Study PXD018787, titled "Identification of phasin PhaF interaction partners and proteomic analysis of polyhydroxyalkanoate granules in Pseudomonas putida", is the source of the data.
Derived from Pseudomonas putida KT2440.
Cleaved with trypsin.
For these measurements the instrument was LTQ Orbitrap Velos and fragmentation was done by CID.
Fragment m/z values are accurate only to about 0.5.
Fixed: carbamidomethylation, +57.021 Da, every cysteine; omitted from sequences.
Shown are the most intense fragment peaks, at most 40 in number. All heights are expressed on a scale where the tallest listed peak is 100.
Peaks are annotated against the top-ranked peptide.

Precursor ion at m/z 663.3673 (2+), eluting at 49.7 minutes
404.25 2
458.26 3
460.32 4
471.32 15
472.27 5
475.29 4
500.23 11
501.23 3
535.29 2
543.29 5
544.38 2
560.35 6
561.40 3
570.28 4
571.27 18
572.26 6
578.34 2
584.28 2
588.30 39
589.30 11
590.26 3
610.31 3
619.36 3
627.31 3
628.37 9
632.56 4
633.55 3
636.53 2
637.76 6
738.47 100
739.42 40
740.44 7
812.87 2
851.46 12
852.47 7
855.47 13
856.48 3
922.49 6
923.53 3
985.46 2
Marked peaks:
738.47  y(8)
739.42  y(8) isotope
588.30  b(6)
571.27  b(6)-NH3
471.32  y(5)
855.47  b(9)
851.46  y(9)
589.30  b(6) isotope
852.47  y(9) isotope
572.26  b(6)-NH3 isotope
922.49  y(10)
560.35  a(6)
472.27  y(5) isotope
475.29  b(5)
570.28  b(6)-H2O
856.48  b(9) isotope
923.53  y(10) isotope
458.26  b(5)-NH3
584.28  y(6)
404.25  b(4)
Putative IDs:
1. GFAQALPGLPAGAR (confidence 0.90)
Precursor mass error: -3.9 ppm
Matched intensity: 79%
Bond coverage: 5 of 13
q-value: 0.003
Source protein: Glycosyl transferase (PP_4943, Q88D84)
Neutral mass: 1324.720 Da
Order not fixed by the main ion series: G1-Q4, P7-G8, P10-R14